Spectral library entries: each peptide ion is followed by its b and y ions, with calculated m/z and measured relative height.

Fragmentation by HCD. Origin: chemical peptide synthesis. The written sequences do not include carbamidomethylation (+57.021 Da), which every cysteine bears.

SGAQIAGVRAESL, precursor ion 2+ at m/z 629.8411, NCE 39
132.102	7	y1
145.061	39	b2
216.098	51	b3
219.134	11	y2
344.156	36	b4
457.241	4	b5
575.315	12	y5
585.299	2	b7
674.383	6	y6
731.405	46	y7
802.442	100	y8
840.469	2	b9
915.526	38	y9
1040.548	2	b11
1043.584	5	y10

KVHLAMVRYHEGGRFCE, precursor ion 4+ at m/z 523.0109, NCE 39
148.060	22	y1
183.118	2	b3^2+
228.171	5	b2
239.660	2	b4^2+
275.179	2	b5^2+
308.091	11	y2
365.230	20	b3
455.159	3	y3
468.284	4	b8^2+
478.314	3	b4
496.206	5	y8^2+
514.231	2	y12^3+
537.910	2	y13^3+
577.738	3	y9^2+
618.345	3	b10^2+
621.291	23	y15^3+
654.314	2	y16^3+
655.788	8	y10^2+
668.282	8	y5
705.323	15	y11^2+
725.304	59	y6
770.843	33	y12^2+
806.361	100	y13^2+
854.346	27	y7
862.903	75	y14^2+
991.405	7	y8
1154.468	6	y9

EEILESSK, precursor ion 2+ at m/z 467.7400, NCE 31
147.113	13	y1
234.145	18	y2
259.092	17	b2
282.155	3	y5^2+
321.177	54	y3
338.697	3	y6^2+
372.177	1	b3
450.219	64	y4
563.304	100	y5
676.388	43	y6
805.430	4	y7